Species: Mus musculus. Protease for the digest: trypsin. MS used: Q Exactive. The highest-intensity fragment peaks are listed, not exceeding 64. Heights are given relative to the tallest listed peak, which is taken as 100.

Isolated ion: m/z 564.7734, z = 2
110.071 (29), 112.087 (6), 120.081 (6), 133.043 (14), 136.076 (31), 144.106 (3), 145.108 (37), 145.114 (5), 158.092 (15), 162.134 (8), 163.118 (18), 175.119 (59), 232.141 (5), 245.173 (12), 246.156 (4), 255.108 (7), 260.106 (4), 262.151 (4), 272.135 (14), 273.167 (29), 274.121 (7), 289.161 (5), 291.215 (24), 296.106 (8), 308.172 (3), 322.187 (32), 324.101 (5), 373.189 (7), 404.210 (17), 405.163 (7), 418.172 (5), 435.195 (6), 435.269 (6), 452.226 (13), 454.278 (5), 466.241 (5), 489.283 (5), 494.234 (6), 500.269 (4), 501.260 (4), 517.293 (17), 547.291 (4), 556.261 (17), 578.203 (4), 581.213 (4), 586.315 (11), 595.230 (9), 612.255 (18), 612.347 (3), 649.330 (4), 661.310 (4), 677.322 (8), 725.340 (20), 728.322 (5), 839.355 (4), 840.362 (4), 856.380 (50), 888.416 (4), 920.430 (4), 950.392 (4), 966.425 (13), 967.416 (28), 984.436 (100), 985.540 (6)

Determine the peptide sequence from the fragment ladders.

Precursor: m/z 564.7734; charge: 2+; neutral mass: 1127.532 Da.

With water plus a proton (19.018) as the starting point, the y ladder from the C-terminus reads:
y1 175.119: +156.101 = R
y2 289.161: +114.042 = N
y3 452.226: +163.065 = Y
y4 612.255: +160.029 = C(+57.02)
y5 725.340: +113.085 = L/I
y6 856.380: +131.040 = M
Remaining mass between the last y ion and MH+: 272.16 = Q with the terminal +144.10

From the N-terminus, the b series, with one proton (1.007) as its origin:
b1 273.167: +272.160 = Q with the terminal +144.10
b2 404.210: +131.043 = M
b3 517.293: +113.083 = L/I
b4 677.322: +160.029 = C(+57.02)
Gap from the last b ion to MH+ - H2O: 433.21 = an unresolved gap

Spectrum assigned to [+144.1021]-QMLC[+57.0215]YNR (calc. 1127.534 Da). Note that the steps do not separate L from I.

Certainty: 99%
Annotated peaks:
mz,ion
175.12,y1+
856.38,y6+
145.11,whole tag
136.08,Y immonium
273.17,b1+
725.34,y5+
612.26,y4+
556.26,precursor-NH3++
517.29,b3+
404.21,b2+
158.09,y1-NH3+
133.04,C(cam) immonium
272.14,y2-NH3+
452.23,y3+
245.17,a1+
595.23,y4-NH3+
677.32,b4+
296.11,internal C[+57.0215]Y-CO
405.16,internal MLC[+57.0215]
274.12,internal LC[+57.0215]
435.20,y3-NH3+
112.09,R-NH3 immonium
324.10,internal C[+57.0215]Y
289.16,y2+
500.27,b3-NH3+
649.33,a4+
839.36,y6-NH3+